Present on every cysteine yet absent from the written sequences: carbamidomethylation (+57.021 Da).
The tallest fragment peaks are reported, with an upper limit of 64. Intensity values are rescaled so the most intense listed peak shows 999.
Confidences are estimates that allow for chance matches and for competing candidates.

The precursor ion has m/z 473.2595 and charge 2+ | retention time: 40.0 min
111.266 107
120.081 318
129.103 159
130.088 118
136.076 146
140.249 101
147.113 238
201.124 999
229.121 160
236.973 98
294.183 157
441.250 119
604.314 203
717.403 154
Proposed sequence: DLLYFFK - 0.75; alternatively DILYFFK - 0.25
I/L variants: identical fragment masses.
Interpreted peaks, taking the likeliest candidate: imm. F at 120.08, y1-H2O at 129.10, y1-NH3 at 130.09, imm. Y at 136.08, y1 at 147.11, a2 at 201.12, b2 at 229.12, y2 at 294.18, y3 at 441.25, y4 at 604.31, y5 at 717.40

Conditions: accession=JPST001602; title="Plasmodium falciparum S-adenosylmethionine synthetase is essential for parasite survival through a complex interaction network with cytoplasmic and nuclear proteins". Sample details: organism: Plasmodium falciparum; strain: NF54; extract: streptavidin pull-down of biotinylated proteins; method: nanoLC-MS/MS Orbitrap Exploris 480 DDA positive mode. The digesting enzyme was trypsin. Acquired with HCD fragmentation.